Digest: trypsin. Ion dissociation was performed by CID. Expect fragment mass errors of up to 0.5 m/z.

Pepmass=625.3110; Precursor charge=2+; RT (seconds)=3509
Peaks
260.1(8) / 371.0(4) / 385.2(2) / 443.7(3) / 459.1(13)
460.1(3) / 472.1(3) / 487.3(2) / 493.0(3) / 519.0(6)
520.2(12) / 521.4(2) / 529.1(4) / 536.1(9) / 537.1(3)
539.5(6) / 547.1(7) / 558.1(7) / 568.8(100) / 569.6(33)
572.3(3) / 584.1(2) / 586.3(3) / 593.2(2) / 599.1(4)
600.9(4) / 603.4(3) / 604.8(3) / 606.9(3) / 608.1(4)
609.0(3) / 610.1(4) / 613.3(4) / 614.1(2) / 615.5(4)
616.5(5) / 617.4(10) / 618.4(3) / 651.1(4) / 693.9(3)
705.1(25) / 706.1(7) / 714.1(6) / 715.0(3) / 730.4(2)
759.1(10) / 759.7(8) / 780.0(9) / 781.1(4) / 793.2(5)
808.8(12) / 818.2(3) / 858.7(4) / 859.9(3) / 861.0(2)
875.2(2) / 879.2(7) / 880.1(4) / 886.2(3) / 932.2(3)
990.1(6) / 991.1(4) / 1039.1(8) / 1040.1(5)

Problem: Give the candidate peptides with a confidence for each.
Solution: IPC(+57.02)VEDFELK
How sure: 99%

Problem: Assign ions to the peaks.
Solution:
y2: 260.1
y8²⁺: 520.2
y4: 536.1
y4 isotope: 537.1
y9²⁺: 568.8
b5: 599.1
y5: 651.1
b6: 714.1
b6 isotope: 715.0
y6: 780.0
y6 isotope: 781.1
y7: 879.2
y7 isotope: 880.1
b8: 990.1
b8 isotope: 991.1

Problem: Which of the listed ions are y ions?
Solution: y2, y4, y5, y6, y7, y8 and y9.

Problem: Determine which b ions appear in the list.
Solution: b5, b6 and b8.

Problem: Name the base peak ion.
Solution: Peak at m/z 568.8, assigned y9²⁺: the last 9 residues (PCVEDFELK), charge 2+.